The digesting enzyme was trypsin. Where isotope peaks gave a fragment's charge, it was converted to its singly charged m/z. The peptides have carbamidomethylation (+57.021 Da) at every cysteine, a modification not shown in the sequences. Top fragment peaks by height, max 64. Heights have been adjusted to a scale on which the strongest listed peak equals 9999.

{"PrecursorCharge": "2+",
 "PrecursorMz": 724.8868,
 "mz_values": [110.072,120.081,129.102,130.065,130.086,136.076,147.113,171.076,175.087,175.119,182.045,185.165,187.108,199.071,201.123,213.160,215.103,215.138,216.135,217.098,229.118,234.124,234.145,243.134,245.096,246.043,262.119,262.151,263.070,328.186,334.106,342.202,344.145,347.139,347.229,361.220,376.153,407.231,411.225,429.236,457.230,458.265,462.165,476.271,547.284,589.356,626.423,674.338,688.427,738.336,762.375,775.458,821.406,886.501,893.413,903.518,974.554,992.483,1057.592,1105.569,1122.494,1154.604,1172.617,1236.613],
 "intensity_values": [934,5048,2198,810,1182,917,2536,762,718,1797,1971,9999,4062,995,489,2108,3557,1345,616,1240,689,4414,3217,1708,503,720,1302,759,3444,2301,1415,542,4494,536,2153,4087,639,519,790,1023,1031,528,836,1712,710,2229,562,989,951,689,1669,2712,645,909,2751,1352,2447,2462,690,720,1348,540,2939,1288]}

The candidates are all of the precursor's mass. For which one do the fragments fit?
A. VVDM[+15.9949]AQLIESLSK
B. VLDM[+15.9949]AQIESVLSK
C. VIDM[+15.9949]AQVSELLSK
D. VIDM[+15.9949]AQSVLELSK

The answer is D.

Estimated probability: 99%
Ions assigned: {"y1-18": 129.102, "y1-17": 130.086, "y1": 147.113, "a2": 185.165, "b2": 213.160, "y2-18": 216.135, "y2": 234.145, "b3": 328.186, "int(DM[+15.9949]A)": 334.106, "int(VLE)": 342.202, "int(M[+15.9949]AQ)": 347.139, "y3": 347.229, "int(IDM[+15.9949])": 376.153, "b4-64": 411.225, "int(SVLE)": 429.236, "y4-18": 458.265, "int(DM[+15.9949]AQ)": 462.165, "y4": 476.271, "y5": 589.356, "y6": 688.427, "y7": 775.458, "y8": 903.518, "y9": 974.554, "y10-64": 1057.592, "y11-64": 1172.617, "y11": 1236.613}